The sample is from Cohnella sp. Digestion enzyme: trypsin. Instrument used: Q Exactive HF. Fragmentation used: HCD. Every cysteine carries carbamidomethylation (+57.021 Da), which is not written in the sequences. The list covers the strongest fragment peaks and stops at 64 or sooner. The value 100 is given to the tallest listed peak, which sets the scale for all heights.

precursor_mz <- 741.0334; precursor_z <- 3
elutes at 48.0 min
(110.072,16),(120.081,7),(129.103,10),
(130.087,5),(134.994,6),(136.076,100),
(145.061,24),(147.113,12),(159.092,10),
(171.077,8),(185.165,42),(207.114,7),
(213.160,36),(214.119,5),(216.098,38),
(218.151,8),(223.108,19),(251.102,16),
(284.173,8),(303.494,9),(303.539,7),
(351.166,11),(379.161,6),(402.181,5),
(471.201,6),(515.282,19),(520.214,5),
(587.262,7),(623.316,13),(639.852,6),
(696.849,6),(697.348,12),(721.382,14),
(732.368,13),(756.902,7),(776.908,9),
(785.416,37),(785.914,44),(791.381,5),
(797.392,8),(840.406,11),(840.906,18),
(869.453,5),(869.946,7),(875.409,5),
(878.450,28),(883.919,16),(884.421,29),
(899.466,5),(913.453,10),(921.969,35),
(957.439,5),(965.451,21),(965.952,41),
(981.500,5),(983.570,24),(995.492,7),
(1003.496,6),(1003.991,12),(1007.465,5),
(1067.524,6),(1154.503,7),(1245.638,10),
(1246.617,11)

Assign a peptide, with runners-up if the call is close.
SGAYSWGAYGTHPYVLLNHK (99%)

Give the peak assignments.
110.072 immonium H, 129.103 y1-H2O, 130.087 y1-NH3, 136.076 immonium Y, 145.061 b2, 147.113 y1, 159.092 immonium W, 185.165 int(VL-CO), 213.160 int(VL), 216.098 b3, 223.108 int(YS-CO), 251.102 int(YS), 284.173 y2, 351.166 a4, 379.161 b4, 402.181 int(SWGA), 639.852 y11++, 721.382 y12++, 756.902 y13++, 785.416 y14++, 785.914 y14++ M+1, 869.453 y15-H2O++, 869.946 y15-NH3++, 878.450 y15++, 913.453 y16-NH3++, 921.969 y16++, 983.570 y8, 1003.496 y17++, 1003.991 y17++ M+1, 1067.524 y19++

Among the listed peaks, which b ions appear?
b2, b3 and b4.

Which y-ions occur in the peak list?
y1, y2, y8, y11, y12, y13, y14, y15, y16, y17 and y19.

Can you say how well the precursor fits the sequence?
The calculated m/z is 741.0324, so the error is +1.4 ppm.

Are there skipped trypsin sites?
No missed sites.